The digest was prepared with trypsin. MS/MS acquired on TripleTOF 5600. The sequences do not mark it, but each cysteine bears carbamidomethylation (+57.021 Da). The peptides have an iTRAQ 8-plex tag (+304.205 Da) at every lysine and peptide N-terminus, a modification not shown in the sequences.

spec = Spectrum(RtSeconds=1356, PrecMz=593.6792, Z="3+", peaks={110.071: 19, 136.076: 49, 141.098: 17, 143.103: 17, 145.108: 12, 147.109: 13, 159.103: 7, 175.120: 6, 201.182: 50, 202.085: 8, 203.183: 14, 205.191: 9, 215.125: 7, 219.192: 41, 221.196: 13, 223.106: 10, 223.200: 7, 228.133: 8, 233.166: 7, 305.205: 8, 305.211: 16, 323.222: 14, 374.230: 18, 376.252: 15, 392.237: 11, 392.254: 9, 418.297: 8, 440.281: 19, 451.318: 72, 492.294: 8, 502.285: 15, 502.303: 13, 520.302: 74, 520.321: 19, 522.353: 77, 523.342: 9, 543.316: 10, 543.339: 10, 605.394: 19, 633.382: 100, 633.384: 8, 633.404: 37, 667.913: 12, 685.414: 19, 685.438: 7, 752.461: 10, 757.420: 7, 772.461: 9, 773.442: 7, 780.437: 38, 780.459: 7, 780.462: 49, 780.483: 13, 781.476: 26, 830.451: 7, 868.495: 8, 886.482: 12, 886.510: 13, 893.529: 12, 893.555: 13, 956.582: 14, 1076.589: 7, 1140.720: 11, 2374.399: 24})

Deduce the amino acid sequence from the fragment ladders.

Precursor m/z = 593.6792, charge = 3+, neutral mass = 1778.016 Da.

The y ions, taken from the C-terminus, build up from water plus a proton (19.018):
y1 451.318: +432.300 = K(+304.21)
y2 522.353: +71.035 = A
y3 685.414: +163.061 = Y
y4 772.461: +87.047 = S
From the final y ion to the whole peptide (MH+): 1006.56 = an open gap

b ions, from the N-terminus, starting at a proton (1.007):
b2 520.302: +519.295 = a mass that would fit N + T, or Q + S, after taking off the terminal +304.21
b3 633.384: +113.082 = L/I
b4 780.459: +147.075 = F
b5 893.529: +113.070 = L/I

Joining the ladders at b 893.529 and y 772.461: 114.04 = N

From these steps alone: (519.295 Da)LFLNSYAK. I and L are not distinguished.

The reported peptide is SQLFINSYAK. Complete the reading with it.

- (itraq8)-SQ: calculated 519.296, observed 519.295
The whole peptide comes to 1778.019 Da, against 1778.016 measured.

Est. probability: 99%
Assignments: 136.08 = Imm-Y, 305.21 = tag ion, 451.32 = y1, 502.29 = b2-H2O, 502.30 = int QLFI, 520.30 = b2, 522.35 = y2, 605.39 = a3, 633.38 = b3, 685.41 = y3, 752.46 = a4, 772.46 = y4, 780.46 = b4, 868.50 = y5-H2O, 886.48 = y5, 893.53 = b5, 1076.59 = b7-H2O